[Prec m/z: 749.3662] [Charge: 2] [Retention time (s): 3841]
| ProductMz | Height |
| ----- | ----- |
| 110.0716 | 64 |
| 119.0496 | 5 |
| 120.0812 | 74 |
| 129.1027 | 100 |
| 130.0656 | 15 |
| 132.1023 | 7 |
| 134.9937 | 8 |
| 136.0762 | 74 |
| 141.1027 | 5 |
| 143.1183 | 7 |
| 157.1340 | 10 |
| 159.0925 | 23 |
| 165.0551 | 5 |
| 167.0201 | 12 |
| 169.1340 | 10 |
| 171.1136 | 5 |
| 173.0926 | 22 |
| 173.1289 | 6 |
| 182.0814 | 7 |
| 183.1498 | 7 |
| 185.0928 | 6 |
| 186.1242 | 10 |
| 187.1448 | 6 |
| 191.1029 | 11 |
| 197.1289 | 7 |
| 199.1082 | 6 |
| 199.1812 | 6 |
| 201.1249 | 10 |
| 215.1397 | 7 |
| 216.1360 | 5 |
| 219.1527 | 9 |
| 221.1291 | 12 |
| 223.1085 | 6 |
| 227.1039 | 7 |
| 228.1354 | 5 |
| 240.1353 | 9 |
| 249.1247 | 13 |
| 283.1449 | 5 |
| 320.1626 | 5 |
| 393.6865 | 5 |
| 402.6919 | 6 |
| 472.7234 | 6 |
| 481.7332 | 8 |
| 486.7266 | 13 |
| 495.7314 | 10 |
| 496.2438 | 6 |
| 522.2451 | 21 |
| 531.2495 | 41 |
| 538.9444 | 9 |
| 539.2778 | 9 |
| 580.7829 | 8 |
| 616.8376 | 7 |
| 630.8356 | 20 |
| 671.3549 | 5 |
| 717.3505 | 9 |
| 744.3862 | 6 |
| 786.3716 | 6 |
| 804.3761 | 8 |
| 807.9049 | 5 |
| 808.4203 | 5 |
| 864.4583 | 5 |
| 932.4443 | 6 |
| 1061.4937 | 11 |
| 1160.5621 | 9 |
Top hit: HGGGHSALSWAVFTA (prob. 90%)
Mods: none | Calculated monoisotopic mass: 1496.7161 Da | Error: +1.2 ppm | Intensity explained: 47% | Backbone bonds with an ion: 6 of 14 | Source protein: Protein phosphatase methylesterase 1 (PPME1, Q9Y570) | Position in protein: 83-97 | Taxon: Homo sapiens | Observed mass: 1496.718 Da
Identified fragments: imm. F (120.0812), imm. H (110.0716), b11^2+ (531.2495), imm. W (159.0925), y2-H2O (173.0926), b11-H2O^2+ (522.2451), int FT (249.1247), b10-H2O^2+ (486.7266), int FT-CO (221.1291), b11 (1061.4937), y2 (191.1029), b10^2+ (495.7314), int LS (201.1249), b8 (717.3505), b12 (1160.5621), b12^2+ (580.7829), b9 (804.3761), int AV-CO (143.1183), int LS-CO (173.1289), b9^2+ (402.6919), b9-H2O (786.3716), int AV (171.1136), b9-H2O^2+ (393.6865), y3-H2O (320.1626)

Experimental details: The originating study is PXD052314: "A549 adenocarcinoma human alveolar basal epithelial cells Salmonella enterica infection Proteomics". Species in the dataset: Escherichia coli and Homo sapiens. Conditions of this sample: strain: A549; material: cells. The peptides were measured without protease digestion. Instrument and fragmentation method: Orbitrap Exploris 480, HCD.